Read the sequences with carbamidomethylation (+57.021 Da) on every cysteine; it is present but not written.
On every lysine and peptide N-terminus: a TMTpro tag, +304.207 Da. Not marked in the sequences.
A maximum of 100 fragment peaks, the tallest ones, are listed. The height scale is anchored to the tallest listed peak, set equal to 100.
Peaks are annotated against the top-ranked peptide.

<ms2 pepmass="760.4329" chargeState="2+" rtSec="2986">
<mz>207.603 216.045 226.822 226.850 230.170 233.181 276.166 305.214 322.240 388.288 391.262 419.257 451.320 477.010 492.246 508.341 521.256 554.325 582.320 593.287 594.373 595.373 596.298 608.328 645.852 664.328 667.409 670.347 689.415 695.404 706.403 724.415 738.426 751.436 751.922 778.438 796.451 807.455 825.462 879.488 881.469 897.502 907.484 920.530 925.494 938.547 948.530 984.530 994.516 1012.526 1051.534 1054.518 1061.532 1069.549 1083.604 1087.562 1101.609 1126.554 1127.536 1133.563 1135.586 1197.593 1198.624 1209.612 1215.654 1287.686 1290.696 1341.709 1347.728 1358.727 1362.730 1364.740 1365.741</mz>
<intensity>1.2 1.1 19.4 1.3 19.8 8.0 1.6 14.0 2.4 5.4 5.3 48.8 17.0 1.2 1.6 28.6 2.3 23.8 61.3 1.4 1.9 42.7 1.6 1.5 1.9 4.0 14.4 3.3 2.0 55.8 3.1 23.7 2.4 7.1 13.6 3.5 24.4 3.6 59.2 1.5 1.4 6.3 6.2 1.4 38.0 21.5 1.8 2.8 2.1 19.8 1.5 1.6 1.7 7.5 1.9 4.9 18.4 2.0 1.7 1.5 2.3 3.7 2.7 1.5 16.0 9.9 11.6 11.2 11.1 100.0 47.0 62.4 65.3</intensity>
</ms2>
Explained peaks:
tag ion: 305.214
a1: 391.262
b1: 419.257
y1: 451.320
y2: 508.341
a2: 554.325
b2: 582.320
y3: 595.373
a3: 667.409
b3: 695.404
y4-H2O: 706.403
y4: 724.415
precursor-H2O++: 751.436
precursor-NH3++: 751.922
b4-H2O: 778.438
b4: 796.451
y5-H2O: 807.455
y5: 825.462
a5: 897.502
b5-H2O: 907.484
y6-H2O: 920.530
b5: 925.494
y6: 938.547
a6: 984.530
b6-H2O: 994.516
b6: 1012.526
b7-H2O: 1051.534
b7: 1069.549
y7-H2O: 1083.604
y7: 1101.609
Ranked matches: {"NYITESGK": 0.99}
Intensity explained: 56%; Cleavages seen: 7 of 7; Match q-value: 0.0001

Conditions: Proteins were digested with trypsin. The mass spectrometer used for acquisition was Orbitrap Fusion Lumos.